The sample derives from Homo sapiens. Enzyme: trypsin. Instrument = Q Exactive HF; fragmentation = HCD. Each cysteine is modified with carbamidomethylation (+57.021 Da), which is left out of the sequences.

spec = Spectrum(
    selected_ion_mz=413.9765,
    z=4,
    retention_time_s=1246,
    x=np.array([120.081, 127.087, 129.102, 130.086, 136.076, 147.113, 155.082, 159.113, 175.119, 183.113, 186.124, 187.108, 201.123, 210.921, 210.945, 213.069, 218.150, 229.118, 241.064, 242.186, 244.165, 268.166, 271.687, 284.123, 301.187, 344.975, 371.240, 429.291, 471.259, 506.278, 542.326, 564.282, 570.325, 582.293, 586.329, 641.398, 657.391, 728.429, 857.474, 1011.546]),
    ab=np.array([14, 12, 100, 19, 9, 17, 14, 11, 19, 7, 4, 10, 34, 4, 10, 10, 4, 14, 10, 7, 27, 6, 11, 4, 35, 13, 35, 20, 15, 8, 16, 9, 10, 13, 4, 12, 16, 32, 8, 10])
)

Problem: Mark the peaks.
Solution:
y1 +K: 147.113
y2 +P: 244.165
y3 +G: 301.187
y5(2+) +IK: 271.687
y6 +D: 657.391
y7 +A: 728.429
y8 +E: 857.474
y10 +GP: 1011.546
y10(2+): 506.278
y11(2+) +K: 570.325
b2 +VE: 229.118
y1-H2O: 129.102
y1-NH3: 130.086
a2: 201.123
int GPE: 284.123

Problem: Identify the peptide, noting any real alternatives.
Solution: VEGDLKGPEADIKGPK (99%)

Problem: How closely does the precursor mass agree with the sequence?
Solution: The theoretical m/z is 413.9768, which gives an error of -0.7 ppm.